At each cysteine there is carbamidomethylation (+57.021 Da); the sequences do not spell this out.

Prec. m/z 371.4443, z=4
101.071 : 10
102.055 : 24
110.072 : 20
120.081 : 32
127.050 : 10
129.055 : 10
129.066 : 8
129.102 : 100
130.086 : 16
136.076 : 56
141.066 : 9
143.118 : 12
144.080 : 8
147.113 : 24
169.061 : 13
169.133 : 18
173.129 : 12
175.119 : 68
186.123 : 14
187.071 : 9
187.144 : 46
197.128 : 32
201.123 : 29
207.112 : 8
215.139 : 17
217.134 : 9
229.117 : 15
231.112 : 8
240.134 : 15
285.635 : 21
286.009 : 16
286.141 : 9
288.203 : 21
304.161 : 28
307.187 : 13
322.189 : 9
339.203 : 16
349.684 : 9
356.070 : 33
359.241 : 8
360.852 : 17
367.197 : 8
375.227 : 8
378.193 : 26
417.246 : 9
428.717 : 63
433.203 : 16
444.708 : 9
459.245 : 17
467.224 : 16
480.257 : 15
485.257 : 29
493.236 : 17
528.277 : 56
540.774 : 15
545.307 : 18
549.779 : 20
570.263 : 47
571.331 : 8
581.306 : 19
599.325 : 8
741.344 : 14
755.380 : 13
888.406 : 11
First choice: EGVVEITGKHEER
P(correct): 0.99
Mods: none
Chemical formula: C62H103N19O23
Mass error: +0.5 ppm
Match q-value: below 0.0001
From protein: Heat shock protein beta-1 (Hspb1, P14602)
Position in protein: 119-131
Species: Mus musculus
Observed mass: 1481.748 Da
Residues whose order the peaks leave open: E1-G2
Labelled peaks: 175.12: y1 +R | 304.16: y2 +E | 433.20: y3 +E | 570.26: y4 +H | 285.64: y4²⁺ | 349.68: y5²⁺ +K | 755.38: y6 +G | 378.19: y6²⁺ | 428.72: y7²⁺ +T | 485.26: y8²⁺ +I | 549.78: y9²⁺ +E | 187.07: b2 +EG | 286.14: b3 +V | 540.77: y9-H2O²⁺ | 169.06: b2-H2O | 367.20: b4-H2O | 102.06: a1 | 110.07: Imm-H

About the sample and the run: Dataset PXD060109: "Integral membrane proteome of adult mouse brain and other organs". The origin of the sample is Mus musculus. Conditions of this sample: genotype: wild type; material: bladder; extract: integral membrane fraction (carbonate-extracted); time: adult. The digestion used trypsin.